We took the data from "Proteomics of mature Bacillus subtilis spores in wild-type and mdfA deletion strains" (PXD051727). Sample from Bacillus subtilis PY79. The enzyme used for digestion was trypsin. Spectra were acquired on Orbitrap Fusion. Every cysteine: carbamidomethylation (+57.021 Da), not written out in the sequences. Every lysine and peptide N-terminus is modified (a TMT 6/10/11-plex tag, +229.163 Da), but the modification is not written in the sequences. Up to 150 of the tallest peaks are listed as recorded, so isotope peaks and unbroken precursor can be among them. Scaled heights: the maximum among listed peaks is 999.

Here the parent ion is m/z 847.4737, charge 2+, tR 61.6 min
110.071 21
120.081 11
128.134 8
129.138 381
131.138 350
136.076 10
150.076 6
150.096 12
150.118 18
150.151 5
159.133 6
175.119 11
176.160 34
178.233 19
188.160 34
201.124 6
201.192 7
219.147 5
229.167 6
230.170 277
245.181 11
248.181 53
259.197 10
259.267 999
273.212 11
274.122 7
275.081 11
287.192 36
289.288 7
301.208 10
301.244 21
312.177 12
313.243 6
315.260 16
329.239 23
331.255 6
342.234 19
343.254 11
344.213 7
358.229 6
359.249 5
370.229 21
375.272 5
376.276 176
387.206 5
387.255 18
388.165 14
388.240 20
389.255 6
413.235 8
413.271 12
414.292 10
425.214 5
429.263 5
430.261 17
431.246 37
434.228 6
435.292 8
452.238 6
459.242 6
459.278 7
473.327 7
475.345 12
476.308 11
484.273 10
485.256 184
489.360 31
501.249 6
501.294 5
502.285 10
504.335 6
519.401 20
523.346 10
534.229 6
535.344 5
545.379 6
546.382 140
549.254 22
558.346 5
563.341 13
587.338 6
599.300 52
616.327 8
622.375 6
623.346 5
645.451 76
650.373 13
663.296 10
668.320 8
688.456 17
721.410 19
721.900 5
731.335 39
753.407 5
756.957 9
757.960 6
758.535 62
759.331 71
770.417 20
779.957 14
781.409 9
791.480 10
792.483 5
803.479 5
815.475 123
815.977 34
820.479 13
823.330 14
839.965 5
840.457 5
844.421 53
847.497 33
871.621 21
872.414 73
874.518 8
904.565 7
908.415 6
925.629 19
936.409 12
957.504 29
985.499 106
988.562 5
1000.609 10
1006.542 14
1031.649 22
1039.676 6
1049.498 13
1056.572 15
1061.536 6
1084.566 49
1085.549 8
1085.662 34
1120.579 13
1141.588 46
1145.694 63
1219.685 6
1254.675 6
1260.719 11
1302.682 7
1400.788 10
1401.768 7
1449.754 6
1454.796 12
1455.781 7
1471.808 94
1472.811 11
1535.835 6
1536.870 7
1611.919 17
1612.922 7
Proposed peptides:
1. GM[Oxidation]N[Deamidated]NCILVGIK (0.99)
Mods: oxidation on M2 and deamidation on N3; Monoisotopic mass: 1692.9308 Da; Intensity explained: 51%; Bonds covered: 10 of 10; Protein: Bifunctional protein PyrR (pyrR, P39765); Species: Bacillus subtilis; Order not fixed by the main ion series: none
Annotation: 376.28 (y1) | 489.36 (y2) | 546.38 (y3) | 645.45 (y4) | 758.54 (y5) | 871.62 (y6) | 1031.65 (y7) | 1145.69 (y8) | 1260.72 (y9) | 287.19 (b1) | 434.23 (b2) | 549.25 (b3) | 663.30 (b4) | 823.33 (b5) | 936.41 (b6) | 1049.50 (b7) | 359.25 (y1-NH3) | 370.23 (b2-CH4SO) | 485.26 (b3-CH4SO) | 599.30 (b4-CH4SO) | 759.33 (b5-CH4SO) | 872.41 (b6-CH4SO) | 985.50 (b7-CH4SO) | 1084.57 (b8-CH4SO) | 1141.59 (b9-CH4SO) | 1254.68 (b10-CH4SO) | 259.20 (a1) | 908.42 (a6) | 815.48 (precursor-CH4SO^2) | 230.17 (cleaved tag) | 128.13 (reporter) | 129.14 (reporter) | 131.14 (reporter) | 815.98 (precursor-CH4SO^2 isotope)